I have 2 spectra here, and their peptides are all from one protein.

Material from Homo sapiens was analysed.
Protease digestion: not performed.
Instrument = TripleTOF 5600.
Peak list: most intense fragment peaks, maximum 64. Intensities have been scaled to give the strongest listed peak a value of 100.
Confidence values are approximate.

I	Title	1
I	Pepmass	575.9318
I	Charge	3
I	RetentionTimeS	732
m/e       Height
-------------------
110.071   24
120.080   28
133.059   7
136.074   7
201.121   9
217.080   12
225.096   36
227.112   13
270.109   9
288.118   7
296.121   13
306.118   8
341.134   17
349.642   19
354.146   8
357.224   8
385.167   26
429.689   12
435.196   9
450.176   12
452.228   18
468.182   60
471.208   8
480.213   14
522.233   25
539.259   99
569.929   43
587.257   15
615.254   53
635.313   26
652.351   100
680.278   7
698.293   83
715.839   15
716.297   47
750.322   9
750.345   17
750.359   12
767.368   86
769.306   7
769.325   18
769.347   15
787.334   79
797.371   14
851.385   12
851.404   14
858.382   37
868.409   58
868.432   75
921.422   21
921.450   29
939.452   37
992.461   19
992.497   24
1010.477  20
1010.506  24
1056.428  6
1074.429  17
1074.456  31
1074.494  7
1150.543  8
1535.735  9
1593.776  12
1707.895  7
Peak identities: 110.071 [imm H], 120.080 [imm F], 133.059 [y1], 136.074 [imm Y], 201.121 [int LS], 217.080 [int SE], 225.096 [b2], 270.109 [int ATD-H2O], 288.118 [int ATD], 296.121 [y2], 349.642 [b6-H2O++], 354.146 [b3], 357.224 [int LSR], 385.167 [b7-H2O++], 429.689 [b8++], 435.196 [y3-NH3], 450.176 [b4-H2O], 452.228 [y3], 468.182 [b4], 471.208 [b9-H2O++], 480.213 [b9++], 522.233 [y4-NH3], 539.259 [y4], 569.929 [prec-H2O+++], 587.257 [a5], 615.254 [b5], 635.313 [y5-NH3], 652.351 [y5], 698.293 [b6-H2O], 715.839 [b13++], 716.297 [b6], 750.345 [y6-NH3], 767.368 [y6], 769.325 [b7-H2O], 787.334 [b7], 797.371 [b14++], 851.385 [y7-NH3], 858.382 [b8], 868.409 [y7], 921.450 [y8-H2O], 939.452 [y8], 992.497 [y9-H2O], 1010.477 [y9], 1056.428 [b10-H2O], 1074.456 [b10], 1593.776 [b14]
Possible sequences:
1) HSENFTAATDLSRYN (very high, 99%)

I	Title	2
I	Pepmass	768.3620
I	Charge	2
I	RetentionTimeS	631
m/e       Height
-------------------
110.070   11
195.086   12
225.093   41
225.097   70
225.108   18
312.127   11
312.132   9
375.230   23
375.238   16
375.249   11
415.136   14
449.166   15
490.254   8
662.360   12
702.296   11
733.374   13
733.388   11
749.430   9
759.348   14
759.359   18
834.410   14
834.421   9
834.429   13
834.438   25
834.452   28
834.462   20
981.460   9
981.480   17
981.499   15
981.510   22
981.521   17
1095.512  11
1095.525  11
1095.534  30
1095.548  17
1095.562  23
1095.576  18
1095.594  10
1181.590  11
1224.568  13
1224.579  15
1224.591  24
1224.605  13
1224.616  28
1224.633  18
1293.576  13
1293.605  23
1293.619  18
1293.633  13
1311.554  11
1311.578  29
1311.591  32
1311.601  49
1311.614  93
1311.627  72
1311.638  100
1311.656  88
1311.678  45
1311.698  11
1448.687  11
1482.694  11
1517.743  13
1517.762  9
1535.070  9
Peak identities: 110.070 [imm H], 225.097 [b2], 312.132 [b3], 375.238 [y3], 490.254 [y4], 662.360 [y6], 702.296 [b6], 733.388 [y7], 759.348 [prec-H2O++], 834.429 [y8], 981.499 [y9], 1095.548 [y10], 1224.591 [y11], 1293.605 [y12-H2O], 1311.614 [y12], 1448.687 [y13]
Possible sequences:
1) SHSENFTAATDLSR (very high, 99%)

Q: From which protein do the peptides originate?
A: Tumor necrosis factor receptor superfamily member 19 (TNFRSF19, Q9NS68).

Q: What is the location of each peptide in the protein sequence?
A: SHSENFTAATDLSR (364-377), HSENFTAATDLSRYN (365-379).

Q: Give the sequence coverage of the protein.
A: Out of 423 residues, 16; that is 4%.